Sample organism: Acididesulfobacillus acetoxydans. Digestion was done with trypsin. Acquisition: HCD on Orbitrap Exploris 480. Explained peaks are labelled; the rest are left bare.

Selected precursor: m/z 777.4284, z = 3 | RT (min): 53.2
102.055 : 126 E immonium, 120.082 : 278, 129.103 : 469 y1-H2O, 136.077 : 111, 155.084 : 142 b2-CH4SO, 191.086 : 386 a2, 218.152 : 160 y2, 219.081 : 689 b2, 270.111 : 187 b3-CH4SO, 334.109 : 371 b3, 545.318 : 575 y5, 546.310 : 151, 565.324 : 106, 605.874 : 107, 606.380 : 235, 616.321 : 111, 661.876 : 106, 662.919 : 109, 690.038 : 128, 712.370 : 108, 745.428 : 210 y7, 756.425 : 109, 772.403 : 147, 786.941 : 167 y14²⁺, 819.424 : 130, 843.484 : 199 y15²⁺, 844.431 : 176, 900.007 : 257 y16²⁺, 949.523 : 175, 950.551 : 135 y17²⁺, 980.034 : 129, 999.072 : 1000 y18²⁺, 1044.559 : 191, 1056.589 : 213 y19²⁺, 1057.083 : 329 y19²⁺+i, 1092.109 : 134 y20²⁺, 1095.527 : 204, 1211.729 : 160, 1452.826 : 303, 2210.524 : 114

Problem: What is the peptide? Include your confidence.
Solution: M(ox)ADPTIIQRIMEAVSIPVMAK
Certainty: 90%
Runners-up: nothing close

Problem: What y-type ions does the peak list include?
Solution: y2, y5, y7, y14, y15, y16, y17, y18, y19 and y20.

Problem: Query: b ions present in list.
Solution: b2 and b3.

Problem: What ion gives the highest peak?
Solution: The annotation at m/z 999.072 is y18²⁺, which stands for the last 18 residues (PTIIQRIMEAVSIPVMAK), charge 2+.

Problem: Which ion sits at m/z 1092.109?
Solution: The ion y20²⁺ accounts for m/z 1092.109: the last 20 residues (ADPTIIQRIMEAVSIPVMAK), charge 2+.